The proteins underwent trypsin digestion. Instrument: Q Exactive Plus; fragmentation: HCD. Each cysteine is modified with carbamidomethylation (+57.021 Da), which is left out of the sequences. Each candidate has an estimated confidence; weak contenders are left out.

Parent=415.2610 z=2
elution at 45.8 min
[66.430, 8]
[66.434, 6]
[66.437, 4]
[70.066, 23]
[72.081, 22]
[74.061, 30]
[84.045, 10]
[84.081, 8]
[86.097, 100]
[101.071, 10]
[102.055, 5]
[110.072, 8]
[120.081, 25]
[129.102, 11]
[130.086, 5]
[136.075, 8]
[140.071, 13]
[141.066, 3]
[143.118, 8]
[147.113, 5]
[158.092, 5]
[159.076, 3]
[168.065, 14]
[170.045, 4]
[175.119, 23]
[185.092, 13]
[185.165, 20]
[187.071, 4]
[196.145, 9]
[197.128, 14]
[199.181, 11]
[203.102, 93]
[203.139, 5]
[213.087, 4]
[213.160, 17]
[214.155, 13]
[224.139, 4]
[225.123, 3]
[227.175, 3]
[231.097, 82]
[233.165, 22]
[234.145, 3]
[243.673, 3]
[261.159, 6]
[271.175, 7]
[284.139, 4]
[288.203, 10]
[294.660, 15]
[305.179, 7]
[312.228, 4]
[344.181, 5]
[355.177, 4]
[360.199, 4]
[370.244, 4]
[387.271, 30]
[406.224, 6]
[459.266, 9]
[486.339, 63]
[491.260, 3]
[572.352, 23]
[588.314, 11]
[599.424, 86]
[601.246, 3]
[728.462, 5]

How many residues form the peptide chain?
Its length is 7 residues.

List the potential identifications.
TEIVVLR, probability 99%

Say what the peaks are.
72.081 immonium V, 74.061 a1, 84.045 immonium E-H2O, 86.097 immonium L/I, 102.055 immonium E, 158.092 y1-NH3, 175.119 y1, 185.165 int(IV-CO), 203.102 a2, 213.087 b2-H2O, 213.160 int(IV), 231.097 b2, 243.673 y4²⁺, 271.175 y2-NH3, 288.203 y2, 312.228 int(IVV), 344.181 b3, 370.244 y3-NH3, 387.271 y3, 486.339 y4, 599.424 y5, 728.462 y6

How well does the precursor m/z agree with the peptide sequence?
Since the calculated m/z is 415.2607, the error works out to +0.7 ppm.

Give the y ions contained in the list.
y1, y2, y3, y4, y5 and y6.

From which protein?
non-specific serine/threonine protein kinase (GL50803_0016235, A0A644FBG0, Giardia intestinalis), residues 56 to 62.

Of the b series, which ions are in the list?
b2 and b3.